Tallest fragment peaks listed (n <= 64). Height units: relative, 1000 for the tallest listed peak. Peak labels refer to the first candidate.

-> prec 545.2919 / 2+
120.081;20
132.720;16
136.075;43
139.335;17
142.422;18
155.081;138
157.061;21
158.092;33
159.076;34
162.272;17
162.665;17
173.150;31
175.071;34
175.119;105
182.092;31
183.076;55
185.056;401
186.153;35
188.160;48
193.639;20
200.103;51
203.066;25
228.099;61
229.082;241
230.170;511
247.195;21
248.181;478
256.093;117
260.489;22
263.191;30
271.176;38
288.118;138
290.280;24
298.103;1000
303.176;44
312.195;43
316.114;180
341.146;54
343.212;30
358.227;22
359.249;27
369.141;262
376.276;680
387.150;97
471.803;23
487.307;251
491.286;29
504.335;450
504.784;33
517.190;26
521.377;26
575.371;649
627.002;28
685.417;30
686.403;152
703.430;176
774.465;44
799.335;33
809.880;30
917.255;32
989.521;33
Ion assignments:
ion	m/z
y1	376.276
y2	504.335
y3	575.371
y4	703.430
y5	774.465
b2	229.082
b3	316.114
b4	387.150
y1-NH3	359.249
y2-NH3	487.307
y4-H2O	685.417
y4-NH3	686.403
b3-H2O	298.103
b4-H2O	369.141
a3	288.118
internal SA	159.076
internal DS-CO	175.071
internal DS-H2O	185.056
internal AQ	200.103
internal DS	203.066
whole tag	230.170
Possible identities:
1. (+42.01)-ADSAQAQK(+229.16) (99%)
Calculated mass: 1088.5665 Da
Precursor mass error: +2.5 ppm
Share of listed intensity explained: 74%
Bond coverage: 6 of 7
Species: Homo sapiens

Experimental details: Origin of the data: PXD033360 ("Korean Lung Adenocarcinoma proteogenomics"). This one is from Homo sapiens. Experimental condition: material: lung tissue; clinical group: never-smoker lung adenocarcinoma without EGFR or ALK alteration; extract: tryptic peptides, high-pH reversed-phase fraction, global proteome; fraction: 3. The peptides result from digestion with trypsin. Spectra were acquired by HCD fragmentation; the instrument was Q Exactive.